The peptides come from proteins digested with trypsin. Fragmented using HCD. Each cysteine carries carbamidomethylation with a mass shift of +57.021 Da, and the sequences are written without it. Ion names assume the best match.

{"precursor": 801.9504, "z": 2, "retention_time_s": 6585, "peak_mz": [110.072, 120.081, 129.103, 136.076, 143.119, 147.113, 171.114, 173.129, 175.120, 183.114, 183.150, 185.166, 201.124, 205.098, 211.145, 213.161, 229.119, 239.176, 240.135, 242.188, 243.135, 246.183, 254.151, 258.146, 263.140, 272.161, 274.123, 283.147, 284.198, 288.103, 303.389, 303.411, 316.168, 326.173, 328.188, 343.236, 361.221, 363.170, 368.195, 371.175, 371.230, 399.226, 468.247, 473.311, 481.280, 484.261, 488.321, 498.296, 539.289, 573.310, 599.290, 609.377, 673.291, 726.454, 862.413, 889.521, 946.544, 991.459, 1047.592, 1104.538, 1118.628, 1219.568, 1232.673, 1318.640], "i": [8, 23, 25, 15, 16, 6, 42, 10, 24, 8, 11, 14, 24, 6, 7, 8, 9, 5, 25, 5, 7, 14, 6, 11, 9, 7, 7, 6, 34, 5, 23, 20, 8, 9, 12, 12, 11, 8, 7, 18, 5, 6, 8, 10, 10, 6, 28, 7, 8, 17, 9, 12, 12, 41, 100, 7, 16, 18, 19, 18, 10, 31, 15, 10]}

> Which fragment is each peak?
{"y2 +KV": 246.183, "y4 +NL": 473.311, "y7 +PGV": 726.454, "y8 +Y": 889.521, "y9 +G": 946.544, "y10 +T": 1047.592, "y11 +A": 1118.628, "y12 +N": 1232.673, "b2 +VT": 201.124, "b3 +G": 258.146, "b4 +L": 371.230, "b2-H2O": 183.114, "b3-H2O": 240.135, "b5-NH3": 468.247, "b6-NH3": 539.289, "a2": 173.129, "a4": 343.236, "PGV internal": 254.151, "TGL internal": 272.161, "PGVN internal": 368.195, "PGVNL internal": 481.280, "PGVNLK internal": 609.377, "imm. Y": 136.076}

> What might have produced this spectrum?
1. VTGLNATGYPGVNLKV, probability 99%
Probably co-isolated: AVLVDLEPGTMDSVR (2+, m/z 801.42): b2 171.114, y1 175.120, b3 284.198, y3 361.221, b5 498.296, y8 862.413, y9 991.459, y10 1104.538, y11 1219.568, y12 1318.640